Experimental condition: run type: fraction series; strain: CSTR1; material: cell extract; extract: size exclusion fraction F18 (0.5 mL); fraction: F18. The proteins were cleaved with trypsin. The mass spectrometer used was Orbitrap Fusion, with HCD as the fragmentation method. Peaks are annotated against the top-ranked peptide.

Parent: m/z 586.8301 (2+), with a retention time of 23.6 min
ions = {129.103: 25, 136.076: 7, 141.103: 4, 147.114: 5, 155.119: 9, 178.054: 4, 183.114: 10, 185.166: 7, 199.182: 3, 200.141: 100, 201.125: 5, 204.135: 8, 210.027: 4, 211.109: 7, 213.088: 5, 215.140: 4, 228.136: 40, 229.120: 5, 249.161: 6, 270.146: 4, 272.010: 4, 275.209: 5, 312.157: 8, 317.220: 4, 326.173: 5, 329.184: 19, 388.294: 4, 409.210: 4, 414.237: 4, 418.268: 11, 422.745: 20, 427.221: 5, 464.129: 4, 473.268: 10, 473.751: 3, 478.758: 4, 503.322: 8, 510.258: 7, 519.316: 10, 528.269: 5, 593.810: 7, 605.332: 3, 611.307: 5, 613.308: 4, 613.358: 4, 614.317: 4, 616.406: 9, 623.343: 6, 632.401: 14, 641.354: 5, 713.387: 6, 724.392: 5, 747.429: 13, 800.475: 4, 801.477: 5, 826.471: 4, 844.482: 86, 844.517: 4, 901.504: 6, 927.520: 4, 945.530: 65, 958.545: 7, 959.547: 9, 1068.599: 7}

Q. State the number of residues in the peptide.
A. 11 amino acid residues.

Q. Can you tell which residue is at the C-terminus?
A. Lysine (K)

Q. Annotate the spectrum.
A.
- 147.114: y1
- 204.135: y2
- 317.220: y3
- 418.268: y4
- 519.316: y5
- 632.401: y6
- 747.429: y7
- 844.482: y8
- 422.745: y8++
- 945.530: y9
- 473.268: y9++
- 228.136: b2
- 329.184: b3
- 129.103: y1-H2O
- 826.471: y8-H2O
- 927.520: y9-H2O
- 211.109: b2-NH3
- 312.157: b3-NH3
- 409.210: b4-NH3
- 200.141: a2
- 201.125: int. DL-CO
- 213.088: int. PD
- 215.140: int. IT
- 229.120: int. DL
- 326.173: int. PDL
- 427.221: int. ITPD
- 528.269: int. PDLTT
- 641.354: int. PDLTTL

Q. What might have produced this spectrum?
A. NITPDLTTLGK [0.99]

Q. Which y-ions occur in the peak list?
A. y1, y2, y3, y4, y5, y6, y7, y8 and y9.

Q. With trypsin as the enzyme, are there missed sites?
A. No missed sites.